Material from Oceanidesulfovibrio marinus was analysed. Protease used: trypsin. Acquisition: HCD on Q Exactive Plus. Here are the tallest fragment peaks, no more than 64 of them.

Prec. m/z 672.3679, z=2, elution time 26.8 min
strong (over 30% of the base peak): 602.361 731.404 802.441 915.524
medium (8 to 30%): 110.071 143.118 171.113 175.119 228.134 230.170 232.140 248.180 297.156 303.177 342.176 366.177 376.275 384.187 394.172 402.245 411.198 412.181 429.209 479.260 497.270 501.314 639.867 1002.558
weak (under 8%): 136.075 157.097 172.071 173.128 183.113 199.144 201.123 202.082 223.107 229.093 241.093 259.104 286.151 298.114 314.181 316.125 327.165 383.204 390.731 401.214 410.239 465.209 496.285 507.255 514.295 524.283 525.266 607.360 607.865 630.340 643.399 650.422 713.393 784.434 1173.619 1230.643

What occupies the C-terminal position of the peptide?
Arginine, symbol R.

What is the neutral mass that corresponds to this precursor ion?
1342.721 Da, where the mass equals 2 times (m/z − 1.00728).

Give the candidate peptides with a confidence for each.
LGGNSLAETVVAGR
Confidence in the match: 99%

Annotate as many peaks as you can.
  175.12 y1
  232.14 y2
  303.18 y3
  402.25 y4
  501.31 y5
  602.36 y6
  731.40 y7
  802.44 y8
  915.52 y9
  1002.56 y10
  1173.62 y12
  1230.64 y13
  171.11 b2
  228.13 b3
  342.18 b4
  429.21 b5
  286.15 y3-17
  713.39 y7-18
  784.43 y8-18
  411.20 b5-18
  412.18 b5-17
  524.28 b6-18
  525.27 b6-17
  143.12 a2
  314.18 a4
  401.21 a5
  172.07 internal GN
  173.13 internal SL-28
  183.11 internal SL-18
  199.14 internal VV
  201.12 internal SL
  202.08 internal NS
  229.09 internal GGN
  241.09 internal GNS-18
  259.10 internal GNS
  316.13 internal GGNS

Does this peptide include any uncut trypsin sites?
It has none.

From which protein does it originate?
succinate dehydrogenase (E8L03_11955, A0ABX6NIT3), residues 406 to 419 (shared; other genes: 1).

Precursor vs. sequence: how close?
By calculation the m/z is 672.3675, which means an error of +0.6 ppm.

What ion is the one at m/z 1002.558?
The peak at m/z 1002.558 comes from y10, that is, the last 10 residues (SLAETVVAGR), charge 1+.